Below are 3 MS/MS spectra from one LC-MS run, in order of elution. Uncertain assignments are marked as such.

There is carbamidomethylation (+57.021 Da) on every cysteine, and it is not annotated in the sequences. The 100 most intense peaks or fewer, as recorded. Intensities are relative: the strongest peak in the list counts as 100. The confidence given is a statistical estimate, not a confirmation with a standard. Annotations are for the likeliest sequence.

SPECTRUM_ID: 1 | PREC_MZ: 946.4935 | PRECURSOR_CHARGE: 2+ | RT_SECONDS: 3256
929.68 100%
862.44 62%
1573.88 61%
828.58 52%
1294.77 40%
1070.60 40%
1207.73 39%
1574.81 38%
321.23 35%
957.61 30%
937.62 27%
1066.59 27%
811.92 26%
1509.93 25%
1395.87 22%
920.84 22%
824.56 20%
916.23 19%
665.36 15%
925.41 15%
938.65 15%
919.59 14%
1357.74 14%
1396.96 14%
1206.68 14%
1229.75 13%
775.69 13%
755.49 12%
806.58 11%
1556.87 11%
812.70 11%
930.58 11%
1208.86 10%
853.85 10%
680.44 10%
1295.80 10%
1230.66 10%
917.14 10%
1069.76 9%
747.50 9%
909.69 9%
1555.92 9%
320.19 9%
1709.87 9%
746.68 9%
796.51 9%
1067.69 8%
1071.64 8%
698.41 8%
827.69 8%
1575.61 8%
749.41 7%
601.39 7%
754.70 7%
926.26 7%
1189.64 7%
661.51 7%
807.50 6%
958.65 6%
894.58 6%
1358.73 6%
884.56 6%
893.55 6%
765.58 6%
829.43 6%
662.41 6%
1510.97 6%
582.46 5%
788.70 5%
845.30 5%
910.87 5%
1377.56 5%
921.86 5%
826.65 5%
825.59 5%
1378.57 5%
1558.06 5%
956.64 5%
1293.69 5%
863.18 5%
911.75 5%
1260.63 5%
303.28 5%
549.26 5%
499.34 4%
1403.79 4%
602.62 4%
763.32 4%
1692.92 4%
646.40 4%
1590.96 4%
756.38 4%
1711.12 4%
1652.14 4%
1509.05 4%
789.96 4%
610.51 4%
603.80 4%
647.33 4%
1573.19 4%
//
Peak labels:
937.62: precursor-H2O^2
775.69: y6
1555.92: y12
320.19: b3-NH3
1692.92: y13
First choice: AQHYPLDEYLNK[Label:13C(6)15N(2)]QVR[Label:13C(6)15N(4)]
ID confidence: tentative, 55%
Next best: none in contention

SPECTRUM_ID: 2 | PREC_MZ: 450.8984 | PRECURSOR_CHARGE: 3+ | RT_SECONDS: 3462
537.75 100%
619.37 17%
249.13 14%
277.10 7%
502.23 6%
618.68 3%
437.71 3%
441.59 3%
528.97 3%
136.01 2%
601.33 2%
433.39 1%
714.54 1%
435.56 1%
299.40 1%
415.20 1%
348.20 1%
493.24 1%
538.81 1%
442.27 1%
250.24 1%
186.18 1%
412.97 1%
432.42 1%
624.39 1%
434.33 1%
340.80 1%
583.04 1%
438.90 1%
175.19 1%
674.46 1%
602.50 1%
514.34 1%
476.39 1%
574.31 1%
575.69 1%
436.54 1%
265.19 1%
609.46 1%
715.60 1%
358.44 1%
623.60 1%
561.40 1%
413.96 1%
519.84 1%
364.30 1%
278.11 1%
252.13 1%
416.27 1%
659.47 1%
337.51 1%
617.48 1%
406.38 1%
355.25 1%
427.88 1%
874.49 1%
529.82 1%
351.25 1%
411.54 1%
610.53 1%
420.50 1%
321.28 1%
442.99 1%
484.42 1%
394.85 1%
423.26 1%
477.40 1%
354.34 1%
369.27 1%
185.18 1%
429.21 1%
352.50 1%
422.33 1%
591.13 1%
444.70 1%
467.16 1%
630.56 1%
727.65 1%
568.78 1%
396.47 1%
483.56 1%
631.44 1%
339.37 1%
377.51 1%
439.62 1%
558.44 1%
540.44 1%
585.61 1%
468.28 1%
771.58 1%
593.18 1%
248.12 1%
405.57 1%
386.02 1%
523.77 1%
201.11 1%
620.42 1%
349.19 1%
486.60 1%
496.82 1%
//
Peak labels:
537.75: y8^2
619.37: y9^2
249.13: a2
277.10: b2
502.23: y7^2
437.71: y6^2
528.97: y8-H2O^2
136.01: imm Y
First choice: LYAEFENYK[Label:13C(6)15N(2)]R[Label:13C(6)15N(4)]
ID confidence: fairly confident, 90%
Next best: none in contention
Error: -0.1 ppm | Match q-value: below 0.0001 | Species: Staphylococcus aureus | Stretches of unproven order: F5-R10

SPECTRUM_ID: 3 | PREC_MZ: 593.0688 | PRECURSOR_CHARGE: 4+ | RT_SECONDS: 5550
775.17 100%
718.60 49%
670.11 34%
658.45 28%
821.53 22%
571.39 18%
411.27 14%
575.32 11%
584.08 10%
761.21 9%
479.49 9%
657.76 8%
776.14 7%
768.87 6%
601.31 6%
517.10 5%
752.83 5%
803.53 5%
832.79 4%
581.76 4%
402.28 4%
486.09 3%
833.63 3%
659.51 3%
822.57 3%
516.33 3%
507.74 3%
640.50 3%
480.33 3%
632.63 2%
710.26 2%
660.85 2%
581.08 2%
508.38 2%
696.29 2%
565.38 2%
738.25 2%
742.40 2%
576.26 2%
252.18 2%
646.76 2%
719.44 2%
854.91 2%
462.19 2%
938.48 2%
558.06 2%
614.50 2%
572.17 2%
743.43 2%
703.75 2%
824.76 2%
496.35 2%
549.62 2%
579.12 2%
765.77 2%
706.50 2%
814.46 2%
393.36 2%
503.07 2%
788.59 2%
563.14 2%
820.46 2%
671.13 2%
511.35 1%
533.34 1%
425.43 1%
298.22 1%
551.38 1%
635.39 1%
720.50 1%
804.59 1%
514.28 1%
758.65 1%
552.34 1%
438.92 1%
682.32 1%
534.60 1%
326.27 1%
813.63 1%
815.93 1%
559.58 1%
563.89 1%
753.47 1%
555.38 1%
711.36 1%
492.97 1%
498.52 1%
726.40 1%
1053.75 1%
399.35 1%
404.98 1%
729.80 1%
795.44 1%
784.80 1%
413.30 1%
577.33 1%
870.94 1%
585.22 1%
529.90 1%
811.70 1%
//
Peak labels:
775.17: b15^2
718.60: b14^2
670.11: b13^2
658.45: y6
821.53: y7
571.39: b16^3
411.27: y7^2
575.32: b11-H2O^2 or b11-NH3^2
584.08: b11^2
479.49: b14^3
657.76: b19^3
601.31: y5
803.53: y7-H2O
659.51: y6 isotope
822.57: y7 isotope
516.33: y9^2
640.50: y6-H2O
804.59: y7-H2O isotope
First choice: VHLAEIGHPVIGDPLYGDSTLR[Label:13C(6)15N(4)]
ID confidence: confident, 99%
Next best: none in contention
Error: +2.0 ppm | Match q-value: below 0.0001 | Species: Staphylococcus aureus | Stretches of unproven order: V1-I11, G12-D13, D18-S19, T20-R22

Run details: Species of origin: Staphylococcus aureus subsp. aureus str. Newman. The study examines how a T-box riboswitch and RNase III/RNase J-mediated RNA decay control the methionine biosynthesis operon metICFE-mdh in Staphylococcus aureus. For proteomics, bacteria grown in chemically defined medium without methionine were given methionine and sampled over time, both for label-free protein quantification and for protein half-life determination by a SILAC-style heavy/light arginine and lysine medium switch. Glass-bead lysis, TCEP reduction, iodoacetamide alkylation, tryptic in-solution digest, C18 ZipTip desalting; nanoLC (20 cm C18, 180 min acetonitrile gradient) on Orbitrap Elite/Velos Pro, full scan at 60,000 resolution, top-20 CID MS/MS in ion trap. Protein digestion was performed with trypsin. Fragmentation type: CID. Fragments were measured at unit resolution, so match them within 0.5 m/z.